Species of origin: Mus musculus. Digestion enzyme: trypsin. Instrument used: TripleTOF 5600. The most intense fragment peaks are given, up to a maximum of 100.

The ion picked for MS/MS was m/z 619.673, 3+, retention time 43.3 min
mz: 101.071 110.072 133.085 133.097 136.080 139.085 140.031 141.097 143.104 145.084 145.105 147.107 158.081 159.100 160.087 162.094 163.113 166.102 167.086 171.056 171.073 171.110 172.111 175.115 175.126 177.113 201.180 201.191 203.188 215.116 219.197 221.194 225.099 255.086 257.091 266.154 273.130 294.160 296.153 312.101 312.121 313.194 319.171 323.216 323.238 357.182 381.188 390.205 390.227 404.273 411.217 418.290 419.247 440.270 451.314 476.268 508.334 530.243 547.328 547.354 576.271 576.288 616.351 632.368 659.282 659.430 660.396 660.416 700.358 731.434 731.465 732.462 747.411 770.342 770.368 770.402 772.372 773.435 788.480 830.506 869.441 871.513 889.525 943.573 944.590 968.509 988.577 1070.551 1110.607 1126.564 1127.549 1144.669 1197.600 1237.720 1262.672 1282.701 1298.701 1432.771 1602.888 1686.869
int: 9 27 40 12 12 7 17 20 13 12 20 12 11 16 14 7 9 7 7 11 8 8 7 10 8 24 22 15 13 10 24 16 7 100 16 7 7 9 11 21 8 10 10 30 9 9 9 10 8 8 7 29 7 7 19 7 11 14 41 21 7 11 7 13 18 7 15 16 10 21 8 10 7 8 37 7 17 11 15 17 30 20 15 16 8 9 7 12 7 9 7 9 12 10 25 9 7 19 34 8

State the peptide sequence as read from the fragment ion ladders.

The precursor has m/z 619.673 and charge 3+, which gives a neutral mass of 1855.997 Da.

From a start of water plus a proton (19.018), the y ions read from the C-terminal end:
y? 319.171: +300.153 = residues left unassigned
y? 390.205: +71.034 = A
y? 576.288: +186.083 = W
y? 770.368: +194.080 = a mass that would fit G + H
y? 869.441: +99.073 = V
y? 968.509: +99.068 = V
y? 1126.564: +158.055 = a mass that would fit A + S, or G + T
y? 1197.600: +71.036 = A
What is left from the last y ion to MH+: 659.40 = residues left unassigned

From the N-terminus, the b series, with one proton (1.007) as its origin:
b1 418.290: +417.283 = L/I with the terminal +304.21
b3 660.416: +242.126 = a mass that would fit E + L/I
b4 731.465: +71.049 = A
b5 788.480: +57.015 = G
b6 889.525: +101.045 = T
b? 1144.669: +255.144 = residues left unassigned

Between the cleavages of b 1144.669 and y 770.368, by the precursor mass: 57.03 = G
Between the cleavages of b 1144.669 and y 576.288, by the precursor mass: 137.05 = H

The steps fix (+304.21)-L<242.126>AGTVVGHWA<300.153>, where a mass stands for residues that they leave open. Mass does not tell L from I, so L stands for either.

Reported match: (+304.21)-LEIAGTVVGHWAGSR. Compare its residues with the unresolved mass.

242.126 Da is EI, whose residues add up to 242.127.
300.153 Da is GSR, whose residues add up to 300.155.
Total: 1856.021 Da calculated, 1855.997 Da from the precursor.

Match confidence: 99%
Explained peaks:
319.171  y3
390.205  y4
576.288  y5
357.182  y6(2+)
770.368  y7
869.441  y8
968.509  y9
1126.564  y11
1197.600  y12
418.290  b1
660.416  b3
731.465  b4
788.480  b5
889.525  b6
1144.669  b9
871.513  b6-18
632.368  b10-18(2+)
110.072  immonium H